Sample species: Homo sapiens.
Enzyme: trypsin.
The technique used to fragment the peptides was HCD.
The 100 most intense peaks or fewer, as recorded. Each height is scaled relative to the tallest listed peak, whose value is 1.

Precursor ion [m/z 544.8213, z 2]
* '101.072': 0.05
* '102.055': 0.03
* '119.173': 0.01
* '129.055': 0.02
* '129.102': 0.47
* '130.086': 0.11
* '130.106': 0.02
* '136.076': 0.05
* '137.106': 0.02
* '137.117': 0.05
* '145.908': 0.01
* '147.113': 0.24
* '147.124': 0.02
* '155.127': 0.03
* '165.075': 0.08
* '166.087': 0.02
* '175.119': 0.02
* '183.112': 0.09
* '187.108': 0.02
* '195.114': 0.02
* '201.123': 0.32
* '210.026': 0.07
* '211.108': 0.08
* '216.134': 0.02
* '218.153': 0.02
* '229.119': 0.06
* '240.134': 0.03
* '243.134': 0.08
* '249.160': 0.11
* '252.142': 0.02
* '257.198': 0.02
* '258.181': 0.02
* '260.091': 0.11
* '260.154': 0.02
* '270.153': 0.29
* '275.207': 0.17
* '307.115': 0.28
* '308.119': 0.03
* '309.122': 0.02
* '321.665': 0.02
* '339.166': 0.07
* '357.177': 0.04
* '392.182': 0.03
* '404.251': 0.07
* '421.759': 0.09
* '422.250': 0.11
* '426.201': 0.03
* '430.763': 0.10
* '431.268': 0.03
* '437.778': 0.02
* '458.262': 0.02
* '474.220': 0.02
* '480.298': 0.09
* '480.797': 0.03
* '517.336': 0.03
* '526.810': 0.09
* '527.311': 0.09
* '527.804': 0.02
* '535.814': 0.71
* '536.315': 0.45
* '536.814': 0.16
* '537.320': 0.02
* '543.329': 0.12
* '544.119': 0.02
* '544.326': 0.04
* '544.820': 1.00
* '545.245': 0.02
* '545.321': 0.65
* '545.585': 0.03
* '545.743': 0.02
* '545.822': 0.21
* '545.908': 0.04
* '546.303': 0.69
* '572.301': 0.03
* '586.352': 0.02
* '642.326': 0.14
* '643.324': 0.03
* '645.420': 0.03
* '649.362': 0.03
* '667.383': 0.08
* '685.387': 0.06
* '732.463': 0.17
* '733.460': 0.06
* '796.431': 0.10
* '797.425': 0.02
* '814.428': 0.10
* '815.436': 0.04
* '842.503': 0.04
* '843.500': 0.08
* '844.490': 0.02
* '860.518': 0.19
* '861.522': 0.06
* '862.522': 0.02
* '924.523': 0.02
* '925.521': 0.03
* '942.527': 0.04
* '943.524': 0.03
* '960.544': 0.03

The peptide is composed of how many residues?
Number of residues: 9.

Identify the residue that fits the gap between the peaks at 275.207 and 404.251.
The spacing comes out at 129.044. That corresponds to glutamate (E), residue mass 129.043.

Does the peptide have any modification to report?
The answer is no.

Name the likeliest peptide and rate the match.
1) EVQSKIEKK (very strong, 99%)

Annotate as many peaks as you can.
{"147.11": "y1+", "275.21": "y2+", "404.25": "y3+", "517.34": "y4+", "732.46": "y6+", "860.52": "y7+", "430.76": "y7++", "480.30": "y8++", "229.12": "b2+", "357.18": "b3+", "572.30": "b5+", "685.39": "b6+", "814.43": "b7+", "942.53": "b8+", "129.10": "y1-H2O+", "130.09": "y1-NH3+", "257.20": "y2-H2O+", "258.18": "y2-NH3+", "842.50": "y7-H2O+", "843.50": "y7-NH3+", "421.76": "y7-H2O++", "422.25": "y7-NH3++", "211.11": "b2-H2O+", "339.17": "b3-H2O+", "426.20": "b4-H2O+", "667.38": "b6-H2O+", "924.52": "b8-H2O+", "102.06": "a1+", "201.12": "a2+", "535.81": "precursor-H2O++", "544.82": "precursor++", "216.13": "internal SK", "243.13": "internal IE", "458.26": "internal SKIE", "101.07": "Imm-Q", "130.11": "y1-H2O+ 13C", "431.27": "y7++ 13C", "480.80": "y8++ 13C", "536.32": "precursor-H2O++ 13C", "536.81": "precursor-H2O++ 13C2", "537.32": "precursor-H2O++ 13C3", "545.32": "precursor++ 13C", "545.82": "precursor++ 13C2", "733.46": "y6+ 13C", "815.44": "b7+ 13C", "861.52": "y7+ 13C", "862.52": "y7+ 13C2", "943.52": "b8+ 13C"}